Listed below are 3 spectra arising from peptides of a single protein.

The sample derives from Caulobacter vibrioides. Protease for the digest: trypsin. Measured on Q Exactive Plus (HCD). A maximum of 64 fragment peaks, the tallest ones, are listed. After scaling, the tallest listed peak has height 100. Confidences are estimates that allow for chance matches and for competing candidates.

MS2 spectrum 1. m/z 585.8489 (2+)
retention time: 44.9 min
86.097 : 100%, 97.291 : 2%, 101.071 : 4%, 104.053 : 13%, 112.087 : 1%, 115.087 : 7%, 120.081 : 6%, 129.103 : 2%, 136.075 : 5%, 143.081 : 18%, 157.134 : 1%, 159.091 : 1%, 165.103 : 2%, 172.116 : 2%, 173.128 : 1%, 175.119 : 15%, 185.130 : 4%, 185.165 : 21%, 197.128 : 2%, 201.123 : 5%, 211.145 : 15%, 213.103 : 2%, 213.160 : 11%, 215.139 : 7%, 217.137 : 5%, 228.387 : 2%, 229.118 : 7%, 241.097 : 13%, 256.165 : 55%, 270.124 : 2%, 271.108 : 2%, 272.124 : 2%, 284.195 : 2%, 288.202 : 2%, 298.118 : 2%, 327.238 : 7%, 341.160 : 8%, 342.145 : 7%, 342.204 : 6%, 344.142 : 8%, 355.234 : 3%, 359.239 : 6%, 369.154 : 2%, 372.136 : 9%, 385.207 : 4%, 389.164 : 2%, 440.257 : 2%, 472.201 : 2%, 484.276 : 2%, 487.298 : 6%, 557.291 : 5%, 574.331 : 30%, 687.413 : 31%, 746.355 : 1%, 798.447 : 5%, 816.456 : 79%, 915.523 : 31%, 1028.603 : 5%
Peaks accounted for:
175.119,y1 +R
288.202,y2 +L
359.239,y3 +A
487.298,y4 +Q
574.331,y5 +S
687.413,y6 +I
816.456,y7 +E
915.523,y8 +V
1028.603,y9 +L
143.081,b2 +AA
256.165,b3 +L
355.234,b4 +V
484.276,b5 +E
798.447,y7-H2O
115.087,a2
327.238,a4
157.134,int(AL-CO)
173.128,int(IS-CO)
185.130,int(AL)
185.165,int(LV-CO)
201.123,int(IS)
213.160,int(LV)
229.118,int(VE)
284.195,int(ALV)
342.204,int(LVE)
86.097,imm L/I
101.071,imm Q
112.087,imm R-NH3
What it could be:
1. AALVEISQALR (99%)

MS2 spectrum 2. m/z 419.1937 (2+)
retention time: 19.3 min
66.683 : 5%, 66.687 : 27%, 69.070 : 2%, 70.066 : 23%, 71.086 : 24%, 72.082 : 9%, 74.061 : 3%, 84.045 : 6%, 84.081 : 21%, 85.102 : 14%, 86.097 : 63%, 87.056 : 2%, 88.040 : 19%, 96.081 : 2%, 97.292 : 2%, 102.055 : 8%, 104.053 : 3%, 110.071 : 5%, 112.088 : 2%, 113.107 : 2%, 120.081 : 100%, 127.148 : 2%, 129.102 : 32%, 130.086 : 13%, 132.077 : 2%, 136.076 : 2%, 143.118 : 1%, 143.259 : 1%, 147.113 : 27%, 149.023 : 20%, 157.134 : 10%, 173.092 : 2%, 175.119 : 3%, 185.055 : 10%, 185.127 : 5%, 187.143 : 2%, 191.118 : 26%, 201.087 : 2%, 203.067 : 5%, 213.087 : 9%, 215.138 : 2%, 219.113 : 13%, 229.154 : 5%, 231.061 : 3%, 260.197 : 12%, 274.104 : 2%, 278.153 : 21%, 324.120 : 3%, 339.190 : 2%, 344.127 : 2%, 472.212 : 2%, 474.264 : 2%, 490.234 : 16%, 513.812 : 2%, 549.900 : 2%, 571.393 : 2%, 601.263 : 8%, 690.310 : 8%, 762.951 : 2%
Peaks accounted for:
147.113,y1 +K
278.153,y2 +M
490.234,y4 +PD
690.310,y6 +AE
219.113,b2 +FA
129.102,y1-H2O
130.086,y1-NH3
601.263,y5-H2O
191.118,a2
173.092,int(AE-CO)
201.087,int(AE)
213.087,int(PD)
344.127,int(PDM)
70.066,imm P
84.045,imm E-H2O
84.081,imm K-NH3
88.040,imm D
102.055,imm E
104.053,imm M
120.081,imm F
What it could be:
1. FAEPDMK (98%)

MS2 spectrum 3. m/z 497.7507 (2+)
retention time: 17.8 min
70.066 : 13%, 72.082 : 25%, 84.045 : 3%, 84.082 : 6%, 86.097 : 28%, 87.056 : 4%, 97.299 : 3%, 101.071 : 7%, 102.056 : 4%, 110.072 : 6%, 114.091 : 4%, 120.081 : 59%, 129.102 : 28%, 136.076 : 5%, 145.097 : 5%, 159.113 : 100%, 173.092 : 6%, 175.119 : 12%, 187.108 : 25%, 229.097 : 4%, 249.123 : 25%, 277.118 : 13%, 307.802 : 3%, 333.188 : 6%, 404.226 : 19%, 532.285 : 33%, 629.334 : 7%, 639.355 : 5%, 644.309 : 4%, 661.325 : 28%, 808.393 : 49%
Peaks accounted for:
175.119,y1 +R
333.188,y3 +SA
404.226,y4 +A
532.285,y5 +Q
661.325,y6 +E
808.393,y7 +F
187.108,b2 +SV
644.309,b6-H2O
159.113,a2
249.123,int(FE-CO)
277.118,int(FE)
72.082,imm V
84.045,imm E-H2O
101.071,imm Q
102.056,imm E
120.081,imm F
What it could be:
1. SVFEQASAR (99%)

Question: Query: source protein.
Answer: Polar localization protein TipN (tipN, A0A0H3C899).

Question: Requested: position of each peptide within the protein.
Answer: FAEPDMK (79-85), AALVEISQALR (397-407), SVFEQASAR (724-732).

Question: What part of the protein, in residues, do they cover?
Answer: They cover 27 of 882 residues (3%).